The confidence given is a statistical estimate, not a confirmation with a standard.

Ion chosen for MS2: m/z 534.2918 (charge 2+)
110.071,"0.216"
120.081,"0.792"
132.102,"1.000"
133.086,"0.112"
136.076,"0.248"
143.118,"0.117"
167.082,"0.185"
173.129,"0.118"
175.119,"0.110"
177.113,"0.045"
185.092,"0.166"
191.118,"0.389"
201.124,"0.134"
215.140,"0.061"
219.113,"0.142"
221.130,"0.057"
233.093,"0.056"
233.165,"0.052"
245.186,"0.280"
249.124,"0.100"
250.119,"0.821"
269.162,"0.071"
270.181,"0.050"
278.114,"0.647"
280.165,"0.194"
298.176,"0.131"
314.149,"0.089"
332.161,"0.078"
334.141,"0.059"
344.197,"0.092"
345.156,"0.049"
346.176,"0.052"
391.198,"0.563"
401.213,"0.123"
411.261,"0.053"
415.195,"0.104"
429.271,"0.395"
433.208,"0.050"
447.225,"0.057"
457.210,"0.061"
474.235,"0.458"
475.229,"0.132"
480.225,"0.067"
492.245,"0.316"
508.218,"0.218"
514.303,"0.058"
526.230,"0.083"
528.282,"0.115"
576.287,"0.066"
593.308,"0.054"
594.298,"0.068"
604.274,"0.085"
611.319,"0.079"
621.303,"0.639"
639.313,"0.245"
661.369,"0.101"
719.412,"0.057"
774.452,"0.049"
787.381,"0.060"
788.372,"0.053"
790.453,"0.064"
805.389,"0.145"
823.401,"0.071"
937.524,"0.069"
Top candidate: NYITFPSIL (0.99)
Calculated mass: 1066.5699 Da
Backbone bonds with an ion: 6 of 8
Source protein: 15-hydroxyprostaglandin dehydrogenase [NAD(+)] (zgc:56585, A0A2U9B7U9)
Termini: one end was not made by the enzyme
Order not shown by the fragments: N1-Y2, P6-S7
Peak labels: imm F at 120.081 | y1 at 132.102 | imm Y at 136.076 | internal PS-H2O at 167.082 | internal SI-CO at 173.129 | internal PS at 185.092 | internal SI at 201.124 | internal IT at 215.140 | internal TF-CO at 221.130 | y2 at 245.186 | internal TF at 249.124 | a2 at 250.119 | b2 at 278.114 | internal PSI-H2O at 280.165 | internal PSI at 298.176 | internal FPS-H2O at 314.149 | internal FPS at 332.161 | internal TFP at 346.176 | b3 at 391.198 | y4-H2O at 411.261 | y4 at 429.271 | internal TFPS at 433.208 | b4-H2O at 474.235 | b4 at 492.245 | a5 at 611.319 | b5-H2O at 621.303 | b5 at 639.313 | b7-H2O at 805.389 | b7 at 823.401

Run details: Taxon: Scophthalmus maximus. Sample conditions: material: liver lipid droplets; time: 48 hours post-injection; treatment: PBS injection (control). The digest was prepared with trypsin. The instrument was Q Exactive HF, and the fragmentation method was HCD.